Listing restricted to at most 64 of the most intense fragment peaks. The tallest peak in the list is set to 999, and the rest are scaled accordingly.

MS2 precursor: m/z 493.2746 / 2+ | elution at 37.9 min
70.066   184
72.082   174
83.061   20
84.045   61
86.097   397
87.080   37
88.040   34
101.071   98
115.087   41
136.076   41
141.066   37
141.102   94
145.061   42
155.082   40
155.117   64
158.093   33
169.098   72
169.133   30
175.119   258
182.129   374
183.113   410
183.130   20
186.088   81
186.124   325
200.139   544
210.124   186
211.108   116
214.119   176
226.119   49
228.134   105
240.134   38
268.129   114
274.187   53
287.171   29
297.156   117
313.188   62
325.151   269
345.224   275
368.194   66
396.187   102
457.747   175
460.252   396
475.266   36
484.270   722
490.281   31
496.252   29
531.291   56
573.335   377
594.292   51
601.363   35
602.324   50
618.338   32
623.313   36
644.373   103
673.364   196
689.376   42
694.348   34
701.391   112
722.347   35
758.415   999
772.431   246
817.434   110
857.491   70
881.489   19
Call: QVGGALDAVR, very high, 99%
Mods: none
Theoretical neutral mass: 984.5352 Da
Mass error: -0.6 ppm
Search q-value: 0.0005
Neutral mass: 984.535 Da
Fragment ions:
- 72.082: immonium V
- 84.045: immonium Q-17
- 86.097: immonium L/I
- 88.040: immonium D
- 101.071: a_1
- 158.093: y_1-17
- 175.119: y_1
- 186.088: internal GGA
- 200.139: a_2
- 210.124: b_2-18
- 211.108: b_2-17
- 214.119: internal VGG
- 228.134: b_2
- 268.129: b_3-17
- 274.187: y_2
- 287.171: y_5^2+
- 325.151: b_4-17
- 345.224: y_3
- 396.187: b_5-17
- 460.252: y_4
- 484.270: precursor-18^2+
- 573.335: y_5
- 623.313: b_7-18
- 644.373: y_6
- 694.348: b_8-18
- 701.391: y_7
- 758.415: y_8
- 857.491: y_9
Probable co-eluting peptide: APGAAQALMR (2+), giving b_2 169.098, b_3 226.119, b_4 297.156, b_5 368.194, y_4 490.281, b_6 496.252, y_5 618.338, y_6 689.376, y_8 817.434

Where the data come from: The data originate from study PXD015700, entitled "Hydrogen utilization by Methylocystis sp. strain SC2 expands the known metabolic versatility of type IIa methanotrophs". The sample was taken from Methylocystis hydrogenophila. The sample: strain: SC2; material: cells. For digestion, trypsin was used. MS instrument: Q Exactive.